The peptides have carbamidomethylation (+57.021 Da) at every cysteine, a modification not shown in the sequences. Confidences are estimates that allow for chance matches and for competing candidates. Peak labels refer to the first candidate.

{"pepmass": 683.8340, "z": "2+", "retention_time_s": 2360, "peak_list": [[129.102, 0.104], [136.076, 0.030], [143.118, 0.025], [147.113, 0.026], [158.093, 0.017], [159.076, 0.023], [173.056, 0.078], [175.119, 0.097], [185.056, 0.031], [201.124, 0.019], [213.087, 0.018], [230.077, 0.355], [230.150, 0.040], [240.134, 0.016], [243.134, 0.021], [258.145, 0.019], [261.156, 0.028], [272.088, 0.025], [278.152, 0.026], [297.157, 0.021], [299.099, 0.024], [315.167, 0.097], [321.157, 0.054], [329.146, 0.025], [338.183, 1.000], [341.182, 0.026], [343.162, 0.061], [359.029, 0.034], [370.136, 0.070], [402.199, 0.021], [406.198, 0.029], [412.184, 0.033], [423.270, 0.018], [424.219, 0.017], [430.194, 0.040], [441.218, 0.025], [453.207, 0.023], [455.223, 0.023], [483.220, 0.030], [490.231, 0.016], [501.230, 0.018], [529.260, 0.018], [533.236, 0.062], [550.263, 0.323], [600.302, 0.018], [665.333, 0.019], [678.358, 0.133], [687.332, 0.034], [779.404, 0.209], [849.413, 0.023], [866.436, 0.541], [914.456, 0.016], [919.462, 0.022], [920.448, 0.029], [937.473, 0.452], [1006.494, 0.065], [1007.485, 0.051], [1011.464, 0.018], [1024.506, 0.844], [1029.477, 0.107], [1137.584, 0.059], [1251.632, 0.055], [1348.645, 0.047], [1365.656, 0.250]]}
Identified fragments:
136.076  Imm-Y
158.093  y1-NH3
159.076  internal SA
173.056  b2
175.119  y1
201.124  internal LS
213.087  internal PD
230.077  b3
230.150  internal TK
240.134  internal GLS-H2O
258.145  internal GLS
315.167  a4
321.157  y2-NH3
338.183  y2
341.182  internal KPD
343.162  b4
402.199  a5
412.184  b5-H2O
430.194  b5
453.207  y3
483.220  b6-H2O
501.230  b6
533.236  y4-NH3
550.263  y4
678.358  y5
779.404  y6
849.413  y7-NH3
866.436  y7
914.456  b10
919.462  y8-H2O
920.448  y8-NH3
937.473  y8
1006.494  y9-H2O
1007.485  y9-NH3
1024.506  y9
1029.477  b11
1137.584  y10
1251.632  y12
Assignment: DGGLSASTKPDYR (99%)
Monoisotopic mass: 1365.6525 Da | Precursor mass error: +0.7 ppm | Share of listed intensity explained: 84% | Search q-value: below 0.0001 | Protein match: Major facilitator superfamily (MFS) profile domain-containing protein (g.15113, A0A1B6FR82) | Protein positions: 7-19 | Measured neutral mass: 1365.653 Da | Residues the ladder does not order: none

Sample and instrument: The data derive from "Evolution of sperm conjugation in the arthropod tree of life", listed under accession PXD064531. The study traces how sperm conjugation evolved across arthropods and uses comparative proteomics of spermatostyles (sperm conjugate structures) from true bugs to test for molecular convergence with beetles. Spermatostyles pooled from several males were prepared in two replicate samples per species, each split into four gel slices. Recorded for this sample: organism: Cuerna striata; material: spermatostyles (pooled from several males); extract: SDS-PAGE gel slice, in-gel tryptic digest; fraction: gel slice 3. Proteins were digested with trypsin. Instrument used: Orbitrap Fusion Lumos.